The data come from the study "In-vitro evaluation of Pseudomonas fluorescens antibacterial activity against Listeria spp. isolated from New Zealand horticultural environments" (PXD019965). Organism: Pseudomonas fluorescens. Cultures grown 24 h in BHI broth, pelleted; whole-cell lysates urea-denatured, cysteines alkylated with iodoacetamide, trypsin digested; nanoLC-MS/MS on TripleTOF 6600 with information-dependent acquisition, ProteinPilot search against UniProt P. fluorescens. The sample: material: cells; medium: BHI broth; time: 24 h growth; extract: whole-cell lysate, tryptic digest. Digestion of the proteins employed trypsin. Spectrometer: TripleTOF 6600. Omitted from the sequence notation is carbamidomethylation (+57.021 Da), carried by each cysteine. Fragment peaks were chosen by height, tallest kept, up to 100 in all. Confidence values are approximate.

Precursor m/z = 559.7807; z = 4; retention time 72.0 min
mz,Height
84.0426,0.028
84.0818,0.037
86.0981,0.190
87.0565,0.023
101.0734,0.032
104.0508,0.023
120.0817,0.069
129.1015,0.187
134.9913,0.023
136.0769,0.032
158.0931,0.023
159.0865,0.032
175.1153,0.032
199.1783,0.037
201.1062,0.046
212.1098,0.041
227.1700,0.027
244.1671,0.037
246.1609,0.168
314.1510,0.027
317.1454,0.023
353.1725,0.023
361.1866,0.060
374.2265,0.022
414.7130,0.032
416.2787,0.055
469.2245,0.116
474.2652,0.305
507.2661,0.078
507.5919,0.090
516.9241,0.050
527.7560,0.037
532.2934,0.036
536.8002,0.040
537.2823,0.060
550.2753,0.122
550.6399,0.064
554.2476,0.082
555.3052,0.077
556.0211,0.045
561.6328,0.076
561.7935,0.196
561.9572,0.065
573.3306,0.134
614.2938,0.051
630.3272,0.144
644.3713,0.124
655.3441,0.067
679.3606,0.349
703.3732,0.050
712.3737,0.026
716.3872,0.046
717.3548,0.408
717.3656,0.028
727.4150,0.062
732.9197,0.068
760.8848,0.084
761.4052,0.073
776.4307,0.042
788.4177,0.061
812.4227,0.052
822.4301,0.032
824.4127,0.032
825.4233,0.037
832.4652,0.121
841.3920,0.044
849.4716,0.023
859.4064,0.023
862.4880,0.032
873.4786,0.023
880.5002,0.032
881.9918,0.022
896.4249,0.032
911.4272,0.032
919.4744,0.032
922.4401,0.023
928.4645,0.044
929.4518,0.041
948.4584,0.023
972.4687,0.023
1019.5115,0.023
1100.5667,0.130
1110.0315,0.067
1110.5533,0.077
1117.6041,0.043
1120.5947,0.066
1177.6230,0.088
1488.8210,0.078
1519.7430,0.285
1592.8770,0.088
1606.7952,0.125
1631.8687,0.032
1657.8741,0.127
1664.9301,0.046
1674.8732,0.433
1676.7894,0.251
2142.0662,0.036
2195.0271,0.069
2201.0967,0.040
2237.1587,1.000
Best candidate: AKIDMASPNMNLRDPIMYR, probability 90%
Molecular formula: C95H158N28O28S3
Monoisotopic mass: 2235.0962 Da
Precursor error: -1.1 ppm
Explained intensity: 23%
Cleavages seen: 7 of 18
Neutral mass: 2235.094 Da
Marked peaks: b7 = 717.3548, y5 = 679.3606, y12 = 1519.7430, imm. L/I = 86.0981, b6 = 630.3272, y13 = 1606.7952, y3 = 469.2245, y9 = 1177.6230, b9 = 928.4645, imm. K-NH3 = 84.0818, y8 2+ = 532.2934, imm. Y = 136.0769, y15-NH3 2+ = 896.4249, b9-NH3 = 911.4272, imm. N = 87.0565, imm. M = 104.0508, y1-NH3 = 158.0931